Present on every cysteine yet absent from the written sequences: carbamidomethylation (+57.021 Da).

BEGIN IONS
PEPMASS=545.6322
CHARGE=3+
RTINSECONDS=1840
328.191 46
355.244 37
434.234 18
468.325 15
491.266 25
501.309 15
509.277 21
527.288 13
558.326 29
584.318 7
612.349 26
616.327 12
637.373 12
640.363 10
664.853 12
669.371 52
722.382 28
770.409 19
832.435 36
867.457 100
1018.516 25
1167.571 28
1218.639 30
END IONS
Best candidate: LVAAIDGQPDPGGPTVK (prob. 90%)
PTMs: none
Precursor error: +4.4 ppm
Cleavages seen: 7 of 16
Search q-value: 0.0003
Protein: UPF0603 protein At1g54780, chloroplastic (At1g54780, Q9ZVL6)
Protein positions: 222-238
Species: Arabidopsis thaliana
Annotation: 328.191: y7 2+; 434.234: y9 2+; 468.325: b5; 501.309: y5; 509.277: int(PGGPTV); 558.326: y6; 637.373: y7-H2O; 640.363: b7; 770.409: y8; 867.457: y9; 1167.571: y12
Probably co-isolated: STPQSIWYGPDRPK/3 at m/z 544.61, with 612.349: y5; 669.371: y6; 832.435: y7; 1018.516: y8; 1218.639: y10

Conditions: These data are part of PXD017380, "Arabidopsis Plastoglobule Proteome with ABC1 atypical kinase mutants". Sample species: Arabidopsis thaliana. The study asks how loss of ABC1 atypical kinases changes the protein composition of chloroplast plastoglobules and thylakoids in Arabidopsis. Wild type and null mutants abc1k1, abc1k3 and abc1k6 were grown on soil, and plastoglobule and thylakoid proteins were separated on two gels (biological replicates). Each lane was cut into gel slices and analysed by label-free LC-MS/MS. Sample conditions: strain: Col-0; time: 2.5 weeks growth; medium: soil, 16 hour photoperiod. The sample was digested using trypsin. The spectra were recorded on Q Exactive.